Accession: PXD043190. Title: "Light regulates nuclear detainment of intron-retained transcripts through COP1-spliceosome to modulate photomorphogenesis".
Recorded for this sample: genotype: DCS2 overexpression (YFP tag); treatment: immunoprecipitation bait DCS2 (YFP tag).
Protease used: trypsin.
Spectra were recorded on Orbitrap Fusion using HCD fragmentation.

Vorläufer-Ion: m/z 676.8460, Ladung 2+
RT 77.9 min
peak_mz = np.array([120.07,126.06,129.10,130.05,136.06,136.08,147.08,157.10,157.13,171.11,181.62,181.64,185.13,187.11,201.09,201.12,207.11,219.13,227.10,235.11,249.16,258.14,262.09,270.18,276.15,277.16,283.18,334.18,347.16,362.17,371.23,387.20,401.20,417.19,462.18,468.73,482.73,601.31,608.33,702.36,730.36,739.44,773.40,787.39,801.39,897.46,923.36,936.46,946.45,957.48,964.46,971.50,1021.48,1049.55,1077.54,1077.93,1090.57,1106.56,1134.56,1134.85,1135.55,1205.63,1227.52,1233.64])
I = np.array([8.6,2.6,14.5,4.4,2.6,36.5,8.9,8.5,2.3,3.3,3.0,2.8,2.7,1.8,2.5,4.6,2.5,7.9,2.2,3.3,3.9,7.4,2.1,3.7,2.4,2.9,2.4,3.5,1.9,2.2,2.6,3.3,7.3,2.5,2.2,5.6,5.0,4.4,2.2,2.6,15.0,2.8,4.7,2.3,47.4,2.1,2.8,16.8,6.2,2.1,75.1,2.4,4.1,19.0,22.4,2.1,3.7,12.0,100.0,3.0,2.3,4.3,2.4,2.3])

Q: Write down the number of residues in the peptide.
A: 12 residues long.

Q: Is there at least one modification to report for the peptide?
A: No, nothing to report.

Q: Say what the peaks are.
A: 1134.56: b10 | 964.46: b8 | 801.39: b7 | 136.08: Y immonium | 1077.54: b9 | 1049.55: a9 | 936.46: a8 | 730.36: b6 | 129.10: int. GV-CO | 1106.56: a10 | 120.07: y1 | 157.10: int. GV | 219.13: y2 | 258.14: y3-H2O | 401.20: b7^2 | 946.45: b8-H2O | 482.73: b8^2 | 773.40: a7 | 201.12: y2-H2O | 601.31: b5 | 1205.63: a11 | 249.16: int. YL-CO | 270.18: int. LGV | 334.18: int. YLG | 171.11: int. LG | 235.11: int. AY | 277.16: int. YL | 185.13: int. IA | 702.36: a6 | 371.23: y4-H2O | 417.19: b3 | 207.11: int. AY-CO | 201.09: int. AE | 276.15: y3 | 1233.64: b11 | 157.13: int. IA-CO

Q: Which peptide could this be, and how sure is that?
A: {"MREIAEAYLGVT": "99%"}